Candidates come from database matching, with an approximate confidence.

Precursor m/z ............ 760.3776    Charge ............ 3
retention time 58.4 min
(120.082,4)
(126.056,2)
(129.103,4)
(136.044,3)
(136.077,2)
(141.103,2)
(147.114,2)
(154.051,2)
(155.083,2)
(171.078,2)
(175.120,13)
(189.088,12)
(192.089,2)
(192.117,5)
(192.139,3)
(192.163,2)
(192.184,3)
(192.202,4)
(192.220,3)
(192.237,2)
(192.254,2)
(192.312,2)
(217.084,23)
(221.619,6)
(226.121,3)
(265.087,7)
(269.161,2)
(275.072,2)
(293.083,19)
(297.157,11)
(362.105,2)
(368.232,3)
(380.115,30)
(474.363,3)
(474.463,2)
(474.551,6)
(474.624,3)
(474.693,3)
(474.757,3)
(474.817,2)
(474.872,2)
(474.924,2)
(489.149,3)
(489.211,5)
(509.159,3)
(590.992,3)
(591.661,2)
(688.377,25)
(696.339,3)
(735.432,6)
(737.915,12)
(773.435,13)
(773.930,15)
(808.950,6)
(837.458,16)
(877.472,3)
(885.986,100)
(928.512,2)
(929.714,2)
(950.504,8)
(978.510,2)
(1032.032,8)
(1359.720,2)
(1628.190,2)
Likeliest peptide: SEM(diox)EPGAAVPALRLESAFSER
Certainty: 90%
Formula: C96H155N27O35S | Error: +9.2 ppm | Share of listed intensity explained: 75% | Organism: Homo sapiens | Precursor neutral mass: 2278.111 Da
Marked peaks: 885.986 = y17²⁺, 380.115 = b3, 688.377 = y12²⁺, 217.084 = b2, 293.083 = internal-EM(diox), 837.458 = y16²⁺, 773.930 = y14²⁺ iso1, 773.435 = y14²⁺, 175.120 = y1, 189.088 = a2, 737.915 = y13²⁺, 297.157 = internal-PGAA, 950.504 = y18²⁺, 1032.032 = y19²⁺, 265.087 = internal-EM(diox)-CO, 808.950 = y15²⁺, 120.082 = Imm-F, 509.159 = b4, 696.339 = y6, 226.121 = internal-PGA, 877.472 = y17-NH3²⁺, 155.083 = internal-PG, 275.072 = internal-EM(diox)-H2O, 362.105 = b3-H2O

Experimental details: Organism(s): Homo sapiens. Sample conditions: strain: HEK293T; material: cells; treatment: mitomycin C; dose: 100 ng/ml; time: 24 h; extract: tandem affinity purification (streptavidin and S-protein beads). Proteolysis: trypsin. These are HCD spectra acquired on Q Exactive.